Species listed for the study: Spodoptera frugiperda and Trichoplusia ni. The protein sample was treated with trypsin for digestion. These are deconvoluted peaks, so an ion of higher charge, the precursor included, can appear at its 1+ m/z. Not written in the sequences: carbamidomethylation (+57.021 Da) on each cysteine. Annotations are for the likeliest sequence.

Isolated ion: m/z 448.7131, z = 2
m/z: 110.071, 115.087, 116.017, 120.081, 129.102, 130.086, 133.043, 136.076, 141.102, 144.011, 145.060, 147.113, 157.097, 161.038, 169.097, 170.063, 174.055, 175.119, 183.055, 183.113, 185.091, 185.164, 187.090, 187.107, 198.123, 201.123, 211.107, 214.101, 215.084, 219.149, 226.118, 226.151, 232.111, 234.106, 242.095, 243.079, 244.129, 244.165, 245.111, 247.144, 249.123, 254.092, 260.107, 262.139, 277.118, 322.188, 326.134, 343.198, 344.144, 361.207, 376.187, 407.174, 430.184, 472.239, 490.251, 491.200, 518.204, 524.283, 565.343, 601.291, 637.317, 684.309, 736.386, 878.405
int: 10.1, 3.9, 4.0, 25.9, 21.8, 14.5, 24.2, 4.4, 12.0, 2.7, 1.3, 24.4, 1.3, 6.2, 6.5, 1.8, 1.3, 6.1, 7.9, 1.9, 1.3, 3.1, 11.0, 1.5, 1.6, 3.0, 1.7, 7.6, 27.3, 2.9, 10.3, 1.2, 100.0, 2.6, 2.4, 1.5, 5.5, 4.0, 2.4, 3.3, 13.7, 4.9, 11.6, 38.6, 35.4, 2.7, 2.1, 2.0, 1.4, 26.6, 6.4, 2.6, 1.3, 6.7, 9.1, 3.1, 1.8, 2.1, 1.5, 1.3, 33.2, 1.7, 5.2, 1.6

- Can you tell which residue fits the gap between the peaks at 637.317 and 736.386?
  The difference is 99.069, which corresponds to valine (V), residue mass 99.068.

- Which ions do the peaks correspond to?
  120.081	imm(F)
129.102	y1-H2O
130.086	y1-NH3
133.043	a1
147.113	y1
219.149	internal VF-CO
232.111	a2
242.095	b2-H2O
244.129	y2-H2O
245.111	y2-NH3
247.144	internal VF
249.123	internal FE-CO
260.107	b2
262.139	y2
277.118	internal FE
326.134	internal EVD-H2O
343.198	y3-H2O
344.144	internal EVD
361.207	y3
376.187	internal VFE
407.174	b3
472.239	y4-H2O
490.251	y4
518.204	b4-H2O
637.317	y5
736.386	y6

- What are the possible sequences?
  1. CVFEVDK (almost certain)

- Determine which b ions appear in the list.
  b2 and b3.

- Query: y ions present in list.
  y1, y2, y3, y4, y5 and y6.